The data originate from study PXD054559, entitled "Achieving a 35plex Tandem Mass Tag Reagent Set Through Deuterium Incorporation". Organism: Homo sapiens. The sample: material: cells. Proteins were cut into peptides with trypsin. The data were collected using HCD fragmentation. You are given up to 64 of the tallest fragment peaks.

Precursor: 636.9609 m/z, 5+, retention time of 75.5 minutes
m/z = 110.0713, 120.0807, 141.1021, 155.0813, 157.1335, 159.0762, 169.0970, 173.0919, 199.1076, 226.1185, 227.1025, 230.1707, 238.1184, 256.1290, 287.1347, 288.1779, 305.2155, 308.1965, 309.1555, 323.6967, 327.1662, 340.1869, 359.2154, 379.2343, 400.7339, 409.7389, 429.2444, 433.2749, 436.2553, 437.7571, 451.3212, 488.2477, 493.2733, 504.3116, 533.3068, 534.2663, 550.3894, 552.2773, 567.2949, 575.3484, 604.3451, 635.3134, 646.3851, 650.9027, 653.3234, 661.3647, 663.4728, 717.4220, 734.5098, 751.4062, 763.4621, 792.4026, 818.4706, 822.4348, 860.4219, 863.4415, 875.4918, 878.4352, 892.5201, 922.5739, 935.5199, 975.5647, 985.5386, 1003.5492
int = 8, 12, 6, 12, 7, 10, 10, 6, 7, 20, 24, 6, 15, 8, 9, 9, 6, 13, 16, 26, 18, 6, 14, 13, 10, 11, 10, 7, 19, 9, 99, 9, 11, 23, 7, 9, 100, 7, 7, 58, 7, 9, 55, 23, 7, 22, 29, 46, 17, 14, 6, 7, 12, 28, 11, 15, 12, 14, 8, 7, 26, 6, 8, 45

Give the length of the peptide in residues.
The peptide has 30 residues.

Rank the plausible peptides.
[TMTpro]-GAAAAATGQPGTAPAGTPGAPPLAGMAIVK[TMTpro], probability 0.99

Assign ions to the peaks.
{"550.3894": "y2", "451.3212": "y1", "575.3484": "b4", "646.3851": "b5", "717.4220": "b6", "1003.5492": "b9", "663.4728": "y3", "650.9027": "y10(2+)", "504.3116": "b3", "226.1185": "int QP", "436.2553": "int PPLAG", "327.1662": "int PGTA", "734.5098": "y4", "238.1184": "int PGT-18", "379.2343": "int APPL", "308.1965": "int PPL", "155.0813": "int PG", "875.4918": "b8", "818.4706": "b7", "159.0762": "int TG", "169.0970": "int AP", "287.1347": "int TGQ", "256.1290": "int PGT", "985.5386": "b9-18", "922.5739": "y6", "567.2949": "int PPLAGM", "433.2749": "b2", "199.1076": "int TP", "533.3068": "int PGAPPL", "305.2155": "cleaved tag", "763.4621": "y13(2+)", "141.1021": "int AP-28", "173.0919": "int AT"}

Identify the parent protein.
Transcription intermediary factor 1-beta (TRIM28, Q13263), residues 525 to 554.

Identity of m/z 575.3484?
m/z 575.3484: b4, the first 4 residues (GAAA), charge 1+.

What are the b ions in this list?
b2, b3, b4, b5, b6, b7, b8 and b9.